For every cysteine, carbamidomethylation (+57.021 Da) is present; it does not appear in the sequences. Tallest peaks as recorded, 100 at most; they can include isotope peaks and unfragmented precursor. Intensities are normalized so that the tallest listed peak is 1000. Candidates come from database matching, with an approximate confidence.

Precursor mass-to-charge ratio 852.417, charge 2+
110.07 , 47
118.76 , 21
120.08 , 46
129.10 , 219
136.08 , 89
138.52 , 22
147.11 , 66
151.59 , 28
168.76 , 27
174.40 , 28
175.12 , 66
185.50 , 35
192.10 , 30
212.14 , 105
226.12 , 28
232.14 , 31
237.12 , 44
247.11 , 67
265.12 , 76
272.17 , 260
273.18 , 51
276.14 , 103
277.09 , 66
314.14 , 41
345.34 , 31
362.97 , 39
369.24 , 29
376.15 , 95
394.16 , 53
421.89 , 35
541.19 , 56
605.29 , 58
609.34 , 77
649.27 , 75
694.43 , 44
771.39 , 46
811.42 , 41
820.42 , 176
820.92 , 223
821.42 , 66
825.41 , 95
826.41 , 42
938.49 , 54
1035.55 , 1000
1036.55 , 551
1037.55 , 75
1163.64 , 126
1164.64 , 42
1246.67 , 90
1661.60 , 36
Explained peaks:
- y1 +R, 175.12
- y2 +G, 232.14
- y5 +YLT, 609.34
- y7 +SE, 825.41
- y8 +L, 938.49
- y9 +P, 1035.55
- y10 +K, 1163.64
- b2 +YT, 265.12
- b3 +E, 394.16
- b4 +M[+15.9949], 541.19
- y11-CH4SO, 1246.67
- b2-H2O, 247.11
- b3-H2O, 376.15
- b5-CH4SO, 605.29
- a2, 237.12
- precursor-CH4SO^2, 820.42
- internal M[+15.9949]K, 276.14
- internal EM[+15.9949], 277.09
- imm. Y, 136.08
- precursor-CH4SO^2 M+1, 820.92
- precursor-CH4SO^2 M+2, 821.42
- y7 M+1, 826.41
- y9 M+1, 1036.55
- y9 M+2, 1037.55
- y10 M+1, 1164.64
Ranked matches: {"YTEM[+15.9949]KPLSEYLTGR": "confident"}
Mods: oxidation on M4; Molecular formula: C75H118N18O25S; Matched intensity: 71%; Cleavages seen: 9 of 13; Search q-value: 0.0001; Precursor neutral mass: 1702.819 Da

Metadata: The sample under study is from Prevotella intermedia ATCC 25611 = DSM 20706. Conditions of this sample: strain: ATCC 25611. Enzymatic digestion was performed using trypsin. Tandem mass spectra were obtained on Orbitrap Fusion Lumos.